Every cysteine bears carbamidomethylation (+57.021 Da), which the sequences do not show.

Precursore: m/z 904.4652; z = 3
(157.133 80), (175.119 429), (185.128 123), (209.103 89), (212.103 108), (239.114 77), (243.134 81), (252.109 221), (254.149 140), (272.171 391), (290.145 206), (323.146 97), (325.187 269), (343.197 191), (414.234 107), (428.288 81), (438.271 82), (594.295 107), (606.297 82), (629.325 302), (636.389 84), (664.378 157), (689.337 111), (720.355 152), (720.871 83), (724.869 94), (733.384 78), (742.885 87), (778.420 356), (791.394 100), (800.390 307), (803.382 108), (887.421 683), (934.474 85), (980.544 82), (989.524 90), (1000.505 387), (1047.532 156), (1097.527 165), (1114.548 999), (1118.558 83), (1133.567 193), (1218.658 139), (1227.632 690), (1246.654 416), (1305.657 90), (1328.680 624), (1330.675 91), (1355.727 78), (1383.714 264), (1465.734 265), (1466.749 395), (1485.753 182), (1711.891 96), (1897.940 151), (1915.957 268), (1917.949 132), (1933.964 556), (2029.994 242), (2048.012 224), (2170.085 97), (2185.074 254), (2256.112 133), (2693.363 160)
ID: LASALAHNPNSGLHTINLSGNPLEDR 99%
Modified residues: none; Molecular formula: C115H187N37O39; Bonds covered: 18 of 25; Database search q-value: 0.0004; Order not shown by the fragments: L1-A2, S3-A4, P9-N10, S11-G12, G20-N21, P22-E24
Interpreted peaks: 157.133 -> a2 | 175.119 -> y1 | 185.128 -> b2 | 209.103 -> int AH | 212.103 -> int NP | 239.114 -> int HT | 243.134 -> int LE | 252.109 -> int HN | 254.149 -> b3-H2O | 290.145 -> y2 | 323.146 -> int AHN | 325.187 -> b4-H2O | 343.197 -> b4 | 438.271 -> b5-H2O | 606.297 -> int PNSGLH | 629.325 -> y5 | 664.378 -> b7 | 742.885 -> b15^2+ | 778.420 -> b8 | 800.390 -> y7 | 887.421 -> y8 | 989.524 -> b10 | 1000.505 -> y9 | 1097.527 -> y10-NH3 | 1114.548 -> y10 | 1133.567 -> b12 | 1218.658 -> a13 | 1227.632 -> y11 | 1246.654 -> b13 | 1328.680 -> y12 | 1383.714 -> b14 | 1465.734 -> y13 | 1466.749 -> b15-H2O | 1711.891 -> b17 | 1915.957 -> y18-H2O | 1933.964 -> y18 | 2029.994 -> y19-H2O | 2048.012 -> y19 | 2185.074 -> y20 | 2256.112 -> y21

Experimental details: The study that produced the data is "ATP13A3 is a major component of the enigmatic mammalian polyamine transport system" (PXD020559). The material is from Cricetulus griseus. Conditions of this sample: strain: CHO cells; material: cells; extract: membrane fraction. The digestion used trypsin. Measurements were performed with Q Exactive HF as the instrument. Where isotope peaks gave a fragment's charge, it was converted to its singly charged m/z.